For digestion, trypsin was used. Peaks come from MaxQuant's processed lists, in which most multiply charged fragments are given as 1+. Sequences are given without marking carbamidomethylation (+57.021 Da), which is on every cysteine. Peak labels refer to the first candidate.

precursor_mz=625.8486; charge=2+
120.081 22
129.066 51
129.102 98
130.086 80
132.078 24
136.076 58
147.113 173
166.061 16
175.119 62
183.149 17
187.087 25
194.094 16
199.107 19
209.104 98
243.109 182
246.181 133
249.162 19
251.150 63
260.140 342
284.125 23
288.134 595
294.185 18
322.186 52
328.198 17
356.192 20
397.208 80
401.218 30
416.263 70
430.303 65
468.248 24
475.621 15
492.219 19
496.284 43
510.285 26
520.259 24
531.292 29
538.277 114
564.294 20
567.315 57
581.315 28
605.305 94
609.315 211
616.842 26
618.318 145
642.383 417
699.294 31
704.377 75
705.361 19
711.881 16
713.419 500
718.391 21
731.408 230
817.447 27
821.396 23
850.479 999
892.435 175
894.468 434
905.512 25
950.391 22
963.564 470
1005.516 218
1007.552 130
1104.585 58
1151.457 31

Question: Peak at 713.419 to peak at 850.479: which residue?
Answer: The match is histidine (H): gap 137.060, residue mass 137.059.

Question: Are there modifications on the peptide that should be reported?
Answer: No, there is none to report.

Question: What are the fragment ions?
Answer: y1 at 147.113 | y2 at 246.181 | y4 at 430.303 | y6 at 642.383 | y7 at 713.419 | y8 at 850.479 | y9 at 963.564 | b2 at 288.134 | b3 at 401.218 | b4 at 538.277 | b5 at 609.315 | b7 at 821.396 | b8 at 892.435 | b9 at 1005.516 | b10 at 1104.585 | y1-H2O at 129.102 | y1-NH3 at 130.086 | a2 at 260.140 | a4 at 510.285 | parent-H2O^2 at 616.842 | internal HA at 209.104 | internal IH at 251.150 | internal APD at 284.125 | internal IHA at 322.186 | internal PDAL at 397.208

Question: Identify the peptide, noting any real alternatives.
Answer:
1) TWIHAPDALVK 99%